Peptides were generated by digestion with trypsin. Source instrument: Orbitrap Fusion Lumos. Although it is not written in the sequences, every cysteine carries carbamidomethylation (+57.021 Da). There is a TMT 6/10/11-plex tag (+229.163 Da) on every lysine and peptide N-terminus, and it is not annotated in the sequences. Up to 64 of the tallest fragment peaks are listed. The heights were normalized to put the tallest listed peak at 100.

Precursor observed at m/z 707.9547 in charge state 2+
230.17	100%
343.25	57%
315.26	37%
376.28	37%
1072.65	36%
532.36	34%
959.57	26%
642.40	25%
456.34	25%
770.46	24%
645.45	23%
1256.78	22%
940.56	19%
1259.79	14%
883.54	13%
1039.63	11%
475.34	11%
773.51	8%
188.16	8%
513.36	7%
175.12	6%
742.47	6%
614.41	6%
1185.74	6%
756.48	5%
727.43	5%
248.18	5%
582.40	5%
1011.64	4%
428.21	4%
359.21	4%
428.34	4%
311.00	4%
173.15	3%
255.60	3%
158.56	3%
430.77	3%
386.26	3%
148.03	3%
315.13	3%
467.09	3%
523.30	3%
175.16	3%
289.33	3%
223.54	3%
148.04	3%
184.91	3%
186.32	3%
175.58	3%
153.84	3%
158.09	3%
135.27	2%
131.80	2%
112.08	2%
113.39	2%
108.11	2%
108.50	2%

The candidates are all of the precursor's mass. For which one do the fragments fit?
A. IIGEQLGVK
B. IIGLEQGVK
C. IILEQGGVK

The answer is A, IIGEQLGVK. Matching b and y ions: 15 for A, 11 for B and 10 for C.

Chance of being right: 0.99
Fragment ions:
376.28 → y1
475.34 → y2
532.36 → y3
645.45 → y4
773.51 → y5
959.57 → y7
1072.65 → y8
343.25 → b1
456.34 → b2
513.36 → b3
642.40 → b4
770.46 → b5
883.54 → b6
940.56 → b7
1039.63 → b8
756.48 → y5-NH3
315.26 → a1
428.34 → a2
614.41 → a4
742.47 → a5
1011.64 → a8
315.13 → int GEQ
428.21 → int IGEQ
230.17 → whole tag